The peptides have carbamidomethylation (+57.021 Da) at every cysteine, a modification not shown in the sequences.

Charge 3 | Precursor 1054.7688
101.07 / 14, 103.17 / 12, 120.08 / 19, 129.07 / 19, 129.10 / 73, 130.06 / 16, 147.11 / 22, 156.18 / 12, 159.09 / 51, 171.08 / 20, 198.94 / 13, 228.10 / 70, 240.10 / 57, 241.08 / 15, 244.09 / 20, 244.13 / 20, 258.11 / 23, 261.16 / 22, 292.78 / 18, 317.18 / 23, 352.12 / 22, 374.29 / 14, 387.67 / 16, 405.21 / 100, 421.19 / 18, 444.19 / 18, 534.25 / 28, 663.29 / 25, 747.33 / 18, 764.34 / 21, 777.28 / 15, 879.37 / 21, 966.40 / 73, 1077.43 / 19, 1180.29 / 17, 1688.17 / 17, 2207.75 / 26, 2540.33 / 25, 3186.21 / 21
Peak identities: y1 +K (147.11), y2 +N (261.16), y4 +GS (405.21), y5 +E (534.25), y6 +E (663.29), y7 +T (764.34), y8 +D (879.37), y9 +S (966.40), y1-H2O (129.10), y2-NH3 (244.13), y7-NH3 (747.33), y10-NH3 (1077.43), b2-H2O (171.08), b3-H2O (228.10), EQ-H2O internal (240.10), QD internal (244.09), EQ internal (258.11), SFW internal (421.19), imm. Q (101.07), imm. F (120.08), imm. W (159.09)
Top candidate: STGVSFWTQDSDENEQEQQSDTEEGSNK (confidence 0.90)
Modified residues: none | Molecular formula: C127H188N36O59 | Calculated monoisotopic mass: 3161.2817 Da | Explained intensity: 70% | Bond coverage: 8 of 27 | Source protein: Protein phosphatase 1 regulatory subunit 12A (PPP1R12A, O14974) | Protein positions: 852-879

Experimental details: The origin of the sample is Homo sapiens. The sample: material: fibroblast cells; treatment: interleukin 1-beta; extract: nuclear protein fraction; method: data-dependent LC-MS/MS, Q Exactive, label-free. Proteolysis was carried out with trypsin. Fragmentation used: HCD.